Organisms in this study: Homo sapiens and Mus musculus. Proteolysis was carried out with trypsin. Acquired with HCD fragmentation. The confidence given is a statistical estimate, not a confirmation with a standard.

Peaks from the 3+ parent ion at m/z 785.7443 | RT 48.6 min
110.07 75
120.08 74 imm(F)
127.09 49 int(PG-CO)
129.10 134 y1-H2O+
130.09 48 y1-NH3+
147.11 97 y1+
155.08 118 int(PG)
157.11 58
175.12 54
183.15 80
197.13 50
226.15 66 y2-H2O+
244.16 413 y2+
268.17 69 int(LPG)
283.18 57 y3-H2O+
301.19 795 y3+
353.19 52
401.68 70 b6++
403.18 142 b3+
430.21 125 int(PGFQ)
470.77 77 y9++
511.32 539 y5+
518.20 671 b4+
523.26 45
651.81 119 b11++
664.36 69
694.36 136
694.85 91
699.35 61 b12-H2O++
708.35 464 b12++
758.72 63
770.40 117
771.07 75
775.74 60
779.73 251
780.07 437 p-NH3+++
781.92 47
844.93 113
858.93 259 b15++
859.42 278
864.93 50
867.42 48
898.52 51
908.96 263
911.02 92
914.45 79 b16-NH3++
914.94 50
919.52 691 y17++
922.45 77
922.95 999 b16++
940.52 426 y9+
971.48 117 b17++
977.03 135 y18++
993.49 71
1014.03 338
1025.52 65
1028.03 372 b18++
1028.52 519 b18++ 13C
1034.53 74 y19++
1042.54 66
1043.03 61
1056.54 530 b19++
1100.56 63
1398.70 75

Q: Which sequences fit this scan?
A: RMDDQRVTVNSLPGFQPIGPK [99%]

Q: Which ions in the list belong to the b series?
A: b3, b4, b6, b11, b12, b15, b16, b17, b18 and b19.